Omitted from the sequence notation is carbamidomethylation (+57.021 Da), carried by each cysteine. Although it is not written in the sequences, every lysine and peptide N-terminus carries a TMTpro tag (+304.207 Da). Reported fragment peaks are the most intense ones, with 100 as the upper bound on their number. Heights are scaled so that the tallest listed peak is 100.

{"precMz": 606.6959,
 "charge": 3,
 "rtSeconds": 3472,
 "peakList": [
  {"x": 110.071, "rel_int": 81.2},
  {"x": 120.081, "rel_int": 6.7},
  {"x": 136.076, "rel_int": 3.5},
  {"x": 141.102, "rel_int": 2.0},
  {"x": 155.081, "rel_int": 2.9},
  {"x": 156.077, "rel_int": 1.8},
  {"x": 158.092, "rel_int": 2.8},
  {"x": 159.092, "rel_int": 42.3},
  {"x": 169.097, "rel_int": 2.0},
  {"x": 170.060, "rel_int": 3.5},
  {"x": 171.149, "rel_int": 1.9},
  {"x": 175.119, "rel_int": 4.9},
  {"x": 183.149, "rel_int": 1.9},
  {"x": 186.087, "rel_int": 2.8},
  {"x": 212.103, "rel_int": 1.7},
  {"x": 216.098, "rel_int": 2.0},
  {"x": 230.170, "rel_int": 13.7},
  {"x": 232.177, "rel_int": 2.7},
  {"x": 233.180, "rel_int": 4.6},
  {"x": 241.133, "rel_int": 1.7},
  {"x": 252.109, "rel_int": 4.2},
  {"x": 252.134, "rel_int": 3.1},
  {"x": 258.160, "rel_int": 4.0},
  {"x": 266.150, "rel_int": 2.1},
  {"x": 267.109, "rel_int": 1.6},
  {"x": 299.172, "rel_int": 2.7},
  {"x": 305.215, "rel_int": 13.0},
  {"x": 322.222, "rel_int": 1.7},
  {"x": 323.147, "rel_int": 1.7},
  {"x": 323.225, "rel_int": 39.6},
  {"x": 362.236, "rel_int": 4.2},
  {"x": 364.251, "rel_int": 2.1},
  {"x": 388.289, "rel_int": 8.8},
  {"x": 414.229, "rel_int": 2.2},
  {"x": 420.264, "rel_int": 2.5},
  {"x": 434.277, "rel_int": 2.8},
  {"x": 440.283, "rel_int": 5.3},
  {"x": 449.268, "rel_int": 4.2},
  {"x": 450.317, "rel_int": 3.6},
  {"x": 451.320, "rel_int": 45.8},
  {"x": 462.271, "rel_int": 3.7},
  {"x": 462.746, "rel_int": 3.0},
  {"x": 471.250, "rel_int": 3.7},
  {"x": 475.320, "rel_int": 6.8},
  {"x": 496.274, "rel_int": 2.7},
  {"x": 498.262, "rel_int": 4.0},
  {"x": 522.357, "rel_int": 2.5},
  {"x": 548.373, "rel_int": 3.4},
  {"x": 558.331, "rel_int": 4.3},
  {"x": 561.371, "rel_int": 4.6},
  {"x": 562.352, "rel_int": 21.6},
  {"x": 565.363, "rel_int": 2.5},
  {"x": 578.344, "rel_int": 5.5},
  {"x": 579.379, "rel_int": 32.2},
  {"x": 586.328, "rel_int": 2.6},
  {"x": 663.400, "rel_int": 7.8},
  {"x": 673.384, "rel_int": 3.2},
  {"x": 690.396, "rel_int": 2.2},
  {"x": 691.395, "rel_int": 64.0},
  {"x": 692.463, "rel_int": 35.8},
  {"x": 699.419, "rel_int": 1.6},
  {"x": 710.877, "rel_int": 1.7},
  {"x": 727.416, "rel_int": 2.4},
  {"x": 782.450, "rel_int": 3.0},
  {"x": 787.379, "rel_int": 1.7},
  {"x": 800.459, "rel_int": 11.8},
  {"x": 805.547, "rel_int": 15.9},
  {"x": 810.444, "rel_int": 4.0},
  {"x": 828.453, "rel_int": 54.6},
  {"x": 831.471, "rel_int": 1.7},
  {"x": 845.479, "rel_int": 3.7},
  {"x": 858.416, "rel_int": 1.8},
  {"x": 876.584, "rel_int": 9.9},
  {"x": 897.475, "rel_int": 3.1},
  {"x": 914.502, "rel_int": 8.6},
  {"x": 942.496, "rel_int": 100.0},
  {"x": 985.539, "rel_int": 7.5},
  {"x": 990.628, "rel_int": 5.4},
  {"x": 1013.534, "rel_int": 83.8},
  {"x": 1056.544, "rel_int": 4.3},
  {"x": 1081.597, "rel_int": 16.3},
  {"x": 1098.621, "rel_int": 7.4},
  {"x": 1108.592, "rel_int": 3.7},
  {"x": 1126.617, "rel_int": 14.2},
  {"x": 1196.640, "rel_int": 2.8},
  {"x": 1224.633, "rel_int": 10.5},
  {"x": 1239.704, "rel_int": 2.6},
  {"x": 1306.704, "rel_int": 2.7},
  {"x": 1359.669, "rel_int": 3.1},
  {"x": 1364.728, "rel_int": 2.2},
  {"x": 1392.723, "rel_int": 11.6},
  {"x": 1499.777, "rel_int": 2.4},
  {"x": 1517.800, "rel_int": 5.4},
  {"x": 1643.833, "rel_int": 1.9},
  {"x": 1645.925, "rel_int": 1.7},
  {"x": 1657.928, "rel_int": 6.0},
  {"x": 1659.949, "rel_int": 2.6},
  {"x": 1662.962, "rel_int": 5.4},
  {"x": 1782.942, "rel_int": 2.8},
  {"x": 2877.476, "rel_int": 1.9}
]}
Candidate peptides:
1. GLSEHNALLQK, very strong, 99%
Chemical formula: C68[13C]14H138N18[15N]4O23
Monoisotopic mass: 1817.0656 Da
Error: +0.1 ppm
Observed mass: 1817.066 Da
Residues whose order the peaks leave open: none
Matched peaks:
451.320 → y1
579.379 → y2
692.463 → y3
805.547 → y4
876.584 → y5
990.628 → y6
362.236 → b1
475.320 → b2
562.352 → b3
691.395 → b4
828.453 → b5
942.496 → b6
1013.534 → b7
1126.617 → b8
1239.704 → b9
561.371 → y2-H2O
673.384 → b4-H2O
810.444 → b5-H2O
462.746 → b6-H2O²⁺
498.262 → b7-H2O²⁺
663.400 → a4
800.459 → a5
914.502 → a6
985.539 → a7
1098.621 → a8
158.092 → int(NA-CO)
186.087 → int(NA)
252.109 → int(HN)
267.109 → int(EH)
299.172 → int(NAL)
323.147 → int(HNA)
110.071 → imm(H)
305.215 → intact tag

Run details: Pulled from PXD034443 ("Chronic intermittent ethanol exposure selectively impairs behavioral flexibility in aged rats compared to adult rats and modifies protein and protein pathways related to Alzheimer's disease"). Material from Rattus norvegicus was analysed. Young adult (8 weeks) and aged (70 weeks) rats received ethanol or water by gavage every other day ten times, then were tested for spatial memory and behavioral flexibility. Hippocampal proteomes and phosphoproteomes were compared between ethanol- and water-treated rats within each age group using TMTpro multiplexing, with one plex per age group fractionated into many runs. Experimental condition: material: hippocampus; time: young adult (8 weeks old at start); tmt mix: ethanol gavage and water gavage rats; fraction: 7. Digest: trypsin. Acquired on Q Exactive HF.